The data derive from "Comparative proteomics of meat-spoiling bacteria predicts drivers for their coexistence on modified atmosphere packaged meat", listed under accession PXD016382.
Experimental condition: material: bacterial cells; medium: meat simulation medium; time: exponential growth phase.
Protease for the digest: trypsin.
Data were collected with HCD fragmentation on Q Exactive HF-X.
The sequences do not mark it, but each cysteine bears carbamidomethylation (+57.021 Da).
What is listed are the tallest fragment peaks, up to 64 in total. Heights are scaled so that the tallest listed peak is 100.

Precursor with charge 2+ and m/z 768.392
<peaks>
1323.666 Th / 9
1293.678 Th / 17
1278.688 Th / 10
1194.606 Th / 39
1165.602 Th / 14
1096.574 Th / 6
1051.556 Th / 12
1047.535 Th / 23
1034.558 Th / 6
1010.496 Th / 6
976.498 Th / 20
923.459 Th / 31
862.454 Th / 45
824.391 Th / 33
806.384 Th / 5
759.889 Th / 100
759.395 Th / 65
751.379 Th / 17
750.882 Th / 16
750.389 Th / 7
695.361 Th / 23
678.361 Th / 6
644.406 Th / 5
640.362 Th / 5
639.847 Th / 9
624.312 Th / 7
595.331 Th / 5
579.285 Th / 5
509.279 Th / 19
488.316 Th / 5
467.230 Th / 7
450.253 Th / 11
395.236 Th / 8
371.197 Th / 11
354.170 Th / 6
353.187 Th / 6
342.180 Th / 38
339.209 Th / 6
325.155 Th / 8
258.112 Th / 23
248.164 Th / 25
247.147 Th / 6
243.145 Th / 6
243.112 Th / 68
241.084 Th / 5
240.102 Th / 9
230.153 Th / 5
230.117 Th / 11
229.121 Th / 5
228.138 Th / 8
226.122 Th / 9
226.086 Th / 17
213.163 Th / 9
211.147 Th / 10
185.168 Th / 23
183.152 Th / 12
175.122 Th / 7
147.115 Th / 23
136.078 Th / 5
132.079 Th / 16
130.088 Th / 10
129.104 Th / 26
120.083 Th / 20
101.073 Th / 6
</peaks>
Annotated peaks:
mz,ion
243.112,b2
759.395,precursor-H2O 2+
862.454,y7
1194.606,y10
342.180,b3
1047.535,y9
120.083,immonium F
976.498,y8
1293.678,y11
226.086,b2-NH3
450.253,y3
325.155,b3-NH3
175.122,y1
678.361,y5
101.073,immonium Q
Best match: NQVFANPSLDFQR
ID confidence: almost certain, 99%
Calculated mass: 1534.7528 Da
Share of listed intensity explained: 38%
Bonds covered: 8 of 12
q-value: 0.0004
Residues whose order the peaks leave open: N1-Q2, P7-S8, L9-D10, F11-Q12